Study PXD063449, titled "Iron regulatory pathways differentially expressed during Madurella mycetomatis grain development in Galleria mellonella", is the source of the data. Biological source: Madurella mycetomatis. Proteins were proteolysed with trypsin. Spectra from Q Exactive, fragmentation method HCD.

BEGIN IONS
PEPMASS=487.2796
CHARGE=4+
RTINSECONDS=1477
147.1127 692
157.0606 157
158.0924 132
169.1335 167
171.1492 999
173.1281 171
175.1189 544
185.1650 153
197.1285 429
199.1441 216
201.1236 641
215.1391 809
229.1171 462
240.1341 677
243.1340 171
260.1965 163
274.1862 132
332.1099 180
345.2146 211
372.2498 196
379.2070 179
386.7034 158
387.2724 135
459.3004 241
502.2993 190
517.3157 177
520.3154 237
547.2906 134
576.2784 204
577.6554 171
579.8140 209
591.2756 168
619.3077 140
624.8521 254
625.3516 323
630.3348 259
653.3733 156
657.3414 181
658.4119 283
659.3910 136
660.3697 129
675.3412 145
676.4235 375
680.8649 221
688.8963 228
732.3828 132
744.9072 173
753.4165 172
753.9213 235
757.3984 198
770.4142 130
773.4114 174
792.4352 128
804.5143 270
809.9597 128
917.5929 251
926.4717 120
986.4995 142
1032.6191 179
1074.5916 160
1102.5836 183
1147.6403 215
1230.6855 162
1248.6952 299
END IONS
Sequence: VVELEKTDDIKRPYIK
Match confidence: high, 99%
Elemental formula: C88H148N22O27; Monoisotopic mass: 1945.0884 Da; Precursor mass error: +0.4 ppm; Explained intensity: 40%; Cleavages seen: 13 of 15; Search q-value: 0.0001; From protein: 60S ribosomal protein L20 (MMYC01_200663, A0A175WJ80); Protein's organism: Madurella mycetomatis; Precursor neutral mass: 1945.089 Da
Interpreted peaks: y1 at 147.11, y2 at 260.20, y4 at 520.32, y5 at 676.42, y6 at 804.51, y7 at 917.59, y7(2+) at 459.30, y8 at 1032.62, y9 at 1147.64, y10 at 1248.70, y10(2+) at 624.85, y11(2+) at 688.90, y12(2+) at 753.42, y13(2+) at 809.96, b2 at 199.14, y4-18 at 502.30, y5-17 at 659.39, y10-18 at 1230.69, y12-17(2+) at 744.91, b13-17(2+) at 753.92, a2 at 171.15, int(TDD) at 332.11, y10(2+) M+1 at 625.35